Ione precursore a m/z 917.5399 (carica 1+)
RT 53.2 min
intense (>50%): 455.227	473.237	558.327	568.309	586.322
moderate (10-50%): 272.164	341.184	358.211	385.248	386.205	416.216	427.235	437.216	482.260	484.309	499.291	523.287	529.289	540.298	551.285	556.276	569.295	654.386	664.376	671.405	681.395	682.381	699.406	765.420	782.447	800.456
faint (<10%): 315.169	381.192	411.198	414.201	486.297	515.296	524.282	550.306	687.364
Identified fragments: b3 +SLN (315.17), b4 +T (416.22), b5 +G (473.24), b6 +I (586.32), b7 +I (699.41), b8 +T (800.46), b5-H2O (455.23), b6-H2O (568.31), b6-NH3 (569.30), b7-H2O (681.40), b7-NH3 (682.38), b8-H2O (782.45), a6 (558.33), a7 (671.41), int(TGI) (272.16), int(TGII) (385.25), int(LNTG) (386.21)
Top hit: SLNTGIITV
Certainty: secure, 99%
PTMs: none
Formula: C40H72N10O14
Precursor mass error: +10.5 ppm
Cleavages seen: 6 of 8
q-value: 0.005
Protein match: Disintegrin and metalloproteinase domain-containing protein 10 (ADAM10, O14672)
Residues the ladder does not order: S1-N3

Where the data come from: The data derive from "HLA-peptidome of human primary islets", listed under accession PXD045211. The sample was taken from Homo sapiens. Islets lysed by bead beating in IGEPAL buffer; HLA-I complexes immunoprecipitated with W6/32 beads, peptides acid-eluted, 5 kDa filtered, C18 cleaned; nanoElute Aurora C18 60 min gradient on timsTOF SCP, DDA-PASEF. Recorded for this sample: material: pancreatic islets; clinical group: non-diabetic donor; treatment: none (untreated); extract: HLA class I-bound peptides (W6/32 immunoprecipitation). Proteolytic digestion was not part of the sample preparation. Measured on timsTOF SCP.